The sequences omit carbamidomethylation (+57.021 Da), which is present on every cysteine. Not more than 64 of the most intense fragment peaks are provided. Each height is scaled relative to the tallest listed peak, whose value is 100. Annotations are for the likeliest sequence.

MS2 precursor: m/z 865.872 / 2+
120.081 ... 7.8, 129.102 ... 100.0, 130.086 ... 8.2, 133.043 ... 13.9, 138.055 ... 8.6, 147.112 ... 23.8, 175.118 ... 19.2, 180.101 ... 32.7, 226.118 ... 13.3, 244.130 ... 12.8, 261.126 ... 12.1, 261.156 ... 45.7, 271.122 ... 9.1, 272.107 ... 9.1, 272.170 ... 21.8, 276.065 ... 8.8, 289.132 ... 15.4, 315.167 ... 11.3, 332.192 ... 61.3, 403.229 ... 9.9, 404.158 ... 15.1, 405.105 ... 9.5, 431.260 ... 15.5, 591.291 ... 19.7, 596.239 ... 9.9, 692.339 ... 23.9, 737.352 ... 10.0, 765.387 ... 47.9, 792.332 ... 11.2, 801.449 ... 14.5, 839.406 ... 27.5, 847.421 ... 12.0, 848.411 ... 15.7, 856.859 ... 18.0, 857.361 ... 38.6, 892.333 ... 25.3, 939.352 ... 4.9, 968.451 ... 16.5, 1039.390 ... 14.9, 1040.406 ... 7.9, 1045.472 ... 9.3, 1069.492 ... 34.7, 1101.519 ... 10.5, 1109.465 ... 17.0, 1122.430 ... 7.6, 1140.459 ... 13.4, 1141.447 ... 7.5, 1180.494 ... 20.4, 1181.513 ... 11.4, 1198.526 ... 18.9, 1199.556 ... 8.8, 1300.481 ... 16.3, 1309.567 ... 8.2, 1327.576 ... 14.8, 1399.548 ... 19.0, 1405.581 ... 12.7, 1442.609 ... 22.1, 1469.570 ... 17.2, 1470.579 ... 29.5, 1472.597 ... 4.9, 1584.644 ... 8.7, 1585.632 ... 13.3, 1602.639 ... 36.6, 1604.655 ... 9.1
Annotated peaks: {"147.112": "y(1) +K", "261.156": "y(2) +N", "332.192": "y(3) +A", "431.260": "y(4) +V", "591.291": "y(5) +C", "692.339": "y(6) +T", "839.406": "y(7) +F", "968.451": "y(8) +E", "1069.492": "y(9) +T", "1198.526": "y(10) +E", "1327.576": "y(11) +E", "1442.609": "y(12) +D", "1602.639": "y(13) +C", "289.132": "b(2) +KC", "404.158": "b(3) +D", "892.333": "b(7)", "1039.390": "b(8) +F", "1140.459": "b(9) +T", "1300.481": "b(10) +C", "1399.548": "b(11) +V", "1470.579": "b(12) +A", "129.102": "y(1)-H2O", "130.086": "y(1)-NH3", "244.130": "y(2)-NH3", "315.167": "y(3)-NH3", "1181.513": "y(10)-NH3", "1309.567": "y(11)-H2O", "271.122": "b(2)-H2O", "272.107": "b(2)-NH3", "1122.430": "b(9)-H2O", "856.859": "precursor-H2O++", "857.361": "precursor-NH3++", "276.065": "internal-CD", "405.105": "internal-CDE", "120.081": "imm(F)", "133.043": "imm(C(cam))"}
Best match: KCDEETEFTCVANK - 99%
Calculated mass: 1729.7287 Da | Protein: EGF-like domain-containing protein (A0A7M7PZD4) | Position in protein: 2993-3006 | Taxon: Nasonia vitripennis | Precursor neutral mass: 1729.729 Da | Residues the ladder does not order: none

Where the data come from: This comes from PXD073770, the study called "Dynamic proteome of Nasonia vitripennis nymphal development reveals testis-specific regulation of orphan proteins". Source organism: Nasonia vitripennis. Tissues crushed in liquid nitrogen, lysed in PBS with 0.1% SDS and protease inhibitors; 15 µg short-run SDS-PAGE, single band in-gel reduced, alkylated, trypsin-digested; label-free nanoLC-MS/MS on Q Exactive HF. The peptides result from digestion with trypsin. Acquisition instrument: Q Exactive HF.